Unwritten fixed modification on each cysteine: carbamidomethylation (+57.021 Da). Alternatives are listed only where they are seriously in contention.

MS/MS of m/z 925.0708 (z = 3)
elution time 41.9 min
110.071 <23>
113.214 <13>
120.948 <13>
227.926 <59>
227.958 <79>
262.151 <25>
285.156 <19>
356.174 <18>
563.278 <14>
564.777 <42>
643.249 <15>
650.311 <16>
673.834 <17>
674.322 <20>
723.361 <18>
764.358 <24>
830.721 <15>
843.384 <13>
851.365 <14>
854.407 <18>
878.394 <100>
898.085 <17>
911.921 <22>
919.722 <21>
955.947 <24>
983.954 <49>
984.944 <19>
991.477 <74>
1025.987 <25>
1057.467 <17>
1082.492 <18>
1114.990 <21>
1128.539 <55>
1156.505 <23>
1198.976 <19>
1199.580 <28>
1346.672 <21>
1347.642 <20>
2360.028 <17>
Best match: VGQNM[Oxidation]NM[Oxidation]GSDFDVFAHINNSTAESR, probability 99%
PTMs: oxidation on M5 and oxidation on M7 | Elemental formula: C113H173N35O43S2 | Cleavages seen: 16 of 24 | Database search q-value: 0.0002 | Order not fixed by the main ion series: V1-Q3, N4-N6, G8-S9, F11-D12, A22-E23, S24-R25
Peak identities: y2 = 262.151; y5 = 563.278; y6 = 650.311; y7 = 764.358; y8 = 878.394; y9 = 991.477; y10 = 1128.539; y10++ = 564.777; y11 = 1199.580; y12++ = 673.834; y13++ = 723.361; y15++ = 854.407; y16++ = 911.921; y18++ = 983.954; y19++ = 1057.467; b3 = 285.156; b21++ = 1156.505; b6-NH3 = 643.249; internal FAH = 356.174; H immonium = 110.071

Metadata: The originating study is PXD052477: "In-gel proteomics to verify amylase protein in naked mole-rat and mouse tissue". The study covers Mus musculus and Heterocephalus glaber. The sample: extract: in-gel tryptic digest. Digestion was done with trypsin. MS/MS on Orbitrap Exploris 480, fragmentation by HCD.